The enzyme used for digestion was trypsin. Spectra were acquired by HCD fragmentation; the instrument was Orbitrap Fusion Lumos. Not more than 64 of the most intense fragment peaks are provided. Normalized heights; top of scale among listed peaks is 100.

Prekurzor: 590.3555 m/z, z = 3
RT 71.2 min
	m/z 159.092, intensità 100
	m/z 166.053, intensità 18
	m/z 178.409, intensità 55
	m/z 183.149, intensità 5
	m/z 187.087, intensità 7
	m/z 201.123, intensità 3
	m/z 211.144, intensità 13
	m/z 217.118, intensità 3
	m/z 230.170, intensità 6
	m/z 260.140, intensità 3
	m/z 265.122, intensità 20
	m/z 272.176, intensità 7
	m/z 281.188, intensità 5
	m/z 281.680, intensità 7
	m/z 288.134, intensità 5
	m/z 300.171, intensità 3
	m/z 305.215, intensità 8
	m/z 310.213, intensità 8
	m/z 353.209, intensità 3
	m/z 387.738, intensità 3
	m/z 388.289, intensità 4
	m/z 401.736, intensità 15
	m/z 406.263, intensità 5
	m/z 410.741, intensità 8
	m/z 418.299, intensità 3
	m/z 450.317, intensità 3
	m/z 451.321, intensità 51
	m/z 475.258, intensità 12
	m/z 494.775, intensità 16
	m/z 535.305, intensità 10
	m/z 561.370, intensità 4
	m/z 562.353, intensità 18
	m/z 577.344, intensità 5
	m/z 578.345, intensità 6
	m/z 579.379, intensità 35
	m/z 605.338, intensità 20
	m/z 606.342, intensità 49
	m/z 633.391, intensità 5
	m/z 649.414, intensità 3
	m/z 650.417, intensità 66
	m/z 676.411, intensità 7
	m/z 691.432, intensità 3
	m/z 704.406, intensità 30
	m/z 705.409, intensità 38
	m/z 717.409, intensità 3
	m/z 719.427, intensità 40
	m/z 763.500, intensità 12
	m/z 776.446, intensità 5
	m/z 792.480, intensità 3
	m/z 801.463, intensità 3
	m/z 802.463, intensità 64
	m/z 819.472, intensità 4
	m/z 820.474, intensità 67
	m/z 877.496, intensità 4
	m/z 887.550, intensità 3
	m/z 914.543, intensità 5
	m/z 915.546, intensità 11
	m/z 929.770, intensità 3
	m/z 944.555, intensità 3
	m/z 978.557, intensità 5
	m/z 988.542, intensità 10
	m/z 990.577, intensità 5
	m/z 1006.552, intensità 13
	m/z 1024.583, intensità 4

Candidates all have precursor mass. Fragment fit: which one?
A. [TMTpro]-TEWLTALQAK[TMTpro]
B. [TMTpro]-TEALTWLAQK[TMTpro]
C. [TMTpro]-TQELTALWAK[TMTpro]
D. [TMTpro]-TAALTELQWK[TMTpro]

Answer B: [TMTpro]-TEALTWLAQK[TMTpro]. Matches among the b and y ions: 6 for A, 10 for B, 4 for C and 2 for D.

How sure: confident
Matched peaks:
159.092 → imm(W)
260.140 → int. TW-CO
272.176 → int. WL-CO
281.680 → y2-NH3++
288.134 → int. TW
300.171 → int. WL
305.215 → whole tag
406.263 → b1
451.321 → y1
535.305 → b2
561.370 → y2-H2O
562.353 → y2-NH3
578.345 → a3
579.379 → y2
606.342 → b3
633.391 → y3-NH3
650.417 → y3
691.432 → a4
719.427 → b4
763.500 → y4
792.480 → a5
802.463 → b5-H2O
820.474 → b5
978.557 → a6
988.542 → b6-H2O
1006.552 → b6